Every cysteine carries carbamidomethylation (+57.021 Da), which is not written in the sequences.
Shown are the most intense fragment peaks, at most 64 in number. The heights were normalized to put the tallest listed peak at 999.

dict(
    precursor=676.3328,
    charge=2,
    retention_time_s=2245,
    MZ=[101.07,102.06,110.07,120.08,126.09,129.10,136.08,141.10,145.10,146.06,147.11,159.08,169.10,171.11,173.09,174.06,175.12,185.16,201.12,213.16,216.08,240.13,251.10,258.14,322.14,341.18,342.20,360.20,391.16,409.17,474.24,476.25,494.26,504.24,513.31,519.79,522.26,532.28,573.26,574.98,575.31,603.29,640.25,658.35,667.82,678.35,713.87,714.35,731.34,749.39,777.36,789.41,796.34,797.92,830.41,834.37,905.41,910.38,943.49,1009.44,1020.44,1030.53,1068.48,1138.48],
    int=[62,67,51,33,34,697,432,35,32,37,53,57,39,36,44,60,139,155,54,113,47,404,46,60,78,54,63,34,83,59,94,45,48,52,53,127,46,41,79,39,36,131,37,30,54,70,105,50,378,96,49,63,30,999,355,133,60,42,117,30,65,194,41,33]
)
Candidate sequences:
  TGYSLVQENGQR (prob. 99%)
Elemental formula: C56H90N18O21
Monoisotopic mass: 1350.6528 Da
Precursor error: -1.3 ppm
Bond coverage: 9 of 11
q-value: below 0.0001
Protein: APOBEC1 complementation factor (A1cf, Q5YD48)
Residues: 27-38
Taxon: Mus musculus
Fragment ions: imm Y 136.08, y6 731.34, y7 830.41, y9 1030.53, y1 175.12, y5 603.29, y8 943.49, y4 474.24, b4-H2O 391.16, b3 322.14, imm E 102.06, imm Q 101.07, b4 409.17, b2 159.08, parent-NH3^2 667.82, b5-H2O 504.24, a5 494.26, b5 522.26, y3 360.20
Likely also present: DSQDAGGFGPEDR (2+, m/z 675.78): y5 573.26, y8 834.37, y9 905.41, y10 1020.44

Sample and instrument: Taxonomy: Mus musculus. The sample: strain: C57BL/6; material: jejunum enterocytes. The protease here was trypsin. Which fragmentation method? HCD.